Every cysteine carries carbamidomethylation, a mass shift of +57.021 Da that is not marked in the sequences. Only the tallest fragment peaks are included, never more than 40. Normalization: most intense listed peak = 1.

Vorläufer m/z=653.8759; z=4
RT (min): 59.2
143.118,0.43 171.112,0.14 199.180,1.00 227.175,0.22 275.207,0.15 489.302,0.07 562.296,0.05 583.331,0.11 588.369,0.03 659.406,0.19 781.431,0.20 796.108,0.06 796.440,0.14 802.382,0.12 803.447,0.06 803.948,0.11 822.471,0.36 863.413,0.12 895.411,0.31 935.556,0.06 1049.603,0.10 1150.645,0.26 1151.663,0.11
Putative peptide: LIGAAQRVPTPTGSLTNLYAVVDKK [fairly high]
Calculated mass: 2611.4697 Da | Precursor mass error: +1.8 ppm | Explained intensity: 77% | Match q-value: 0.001 | Measured neutral mass: 2611.474 Da | Order taken from the database: G3-T10, P11-L15, V22-D23
Annotation: 275.21 y(2) | 489.30 y(4) | 588.37 y(5) | 659.41 y(6) | 822.47 y(7) | 935.56 y(8) | 1049.60 y(9) | 1150.65 y(10) | 803.45 y(15)²⁺ | 796.11 y(23)³⁺ | 227.18 b(2) | 199.18 a(2) | 143.12 internal IG-CO | 171.11 internal IG | 796.44 y(23)³⁺+i | 803.95 y(15)²⁺+i

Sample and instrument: Protease for the digest: trypsin. Instrument of acquisition: Q Exactive HF.